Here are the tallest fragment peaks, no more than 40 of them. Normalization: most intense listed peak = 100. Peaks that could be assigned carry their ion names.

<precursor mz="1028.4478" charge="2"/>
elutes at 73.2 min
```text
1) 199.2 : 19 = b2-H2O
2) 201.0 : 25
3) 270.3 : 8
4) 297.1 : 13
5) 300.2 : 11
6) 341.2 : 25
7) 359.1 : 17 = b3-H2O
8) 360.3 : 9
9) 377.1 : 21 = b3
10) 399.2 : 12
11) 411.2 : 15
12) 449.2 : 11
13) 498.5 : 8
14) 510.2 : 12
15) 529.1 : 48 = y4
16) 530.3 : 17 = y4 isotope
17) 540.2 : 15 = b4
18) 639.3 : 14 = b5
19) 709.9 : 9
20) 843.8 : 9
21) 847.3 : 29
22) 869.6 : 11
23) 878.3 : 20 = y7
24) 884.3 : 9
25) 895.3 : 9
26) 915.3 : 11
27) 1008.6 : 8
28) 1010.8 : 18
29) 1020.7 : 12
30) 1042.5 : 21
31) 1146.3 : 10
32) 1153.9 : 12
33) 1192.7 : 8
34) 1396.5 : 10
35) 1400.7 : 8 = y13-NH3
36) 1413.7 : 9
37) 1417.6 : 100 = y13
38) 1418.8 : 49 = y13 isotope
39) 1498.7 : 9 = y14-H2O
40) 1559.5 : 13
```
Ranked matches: {"ESC[Carbamidomethyl]YVPATNGVFSDPC[Carbamidomethyl]PR": "90%"}
Elemental formula: C87H130N24O30S2
Calculated mass: 2054.8826 Da
Precursor error: -0.8 ppm
Backbone bonds with an ion: 5 of 17
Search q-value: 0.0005
Precursor neutral mass: 2054.881 Da
Order taken from the database: E1-C3, P6-V11, F12-D14, P15-R18

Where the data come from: This one is from Danio rerio. Protease for the digest: trypsin. The fragmentation method was HCD, and the measurements were made on LTQ Orbitrap. The fragment scans are low resolution (about ±0.5 m/z).